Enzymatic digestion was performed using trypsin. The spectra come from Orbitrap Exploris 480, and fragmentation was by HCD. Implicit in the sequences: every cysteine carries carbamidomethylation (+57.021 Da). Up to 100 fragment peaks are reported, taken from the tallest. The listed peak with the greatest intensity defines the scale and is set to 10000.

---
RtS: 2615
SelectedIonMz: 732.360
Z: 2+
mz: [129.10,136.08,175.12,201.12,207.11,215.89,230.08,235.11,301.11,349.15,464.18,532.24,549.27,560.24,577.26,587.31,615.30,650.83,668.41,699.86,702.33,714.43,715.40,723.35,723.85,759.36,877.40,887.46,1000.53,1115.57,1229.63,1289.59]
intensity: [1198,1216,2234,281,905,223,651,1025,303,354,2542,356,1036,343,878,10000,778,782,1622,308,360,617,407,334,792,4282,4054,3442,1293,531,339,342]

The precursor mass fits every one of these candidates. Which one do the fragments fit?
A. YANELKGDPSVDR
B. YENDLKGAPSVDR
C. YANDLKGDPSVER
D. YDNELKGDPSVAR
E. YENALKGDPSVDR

C = YANDLKGDPSVER. Count of matched b and y ions: 8 for A, 3 for B, 15 for C, 3 for D and 3 for E.

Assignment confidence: firm
Ions assigned: y1 175.12; y5 587.31; y6 702.33; y7 759.36; y8 887.46; y9 1000.53; y10 1115.57; y11++ 615.30; y12++ 650.83; b2 235.11; b3 349.15; b4 464.18; b5 577.26; b8 877.40; b12 1289.59; b5-NH3 560.24; a2 207.11; a5 549.27; precursor-H2O++ 723.35; precursor-NH3++ 723.85; int. ND 230.08; int. AND 301.11; imm Y 136.08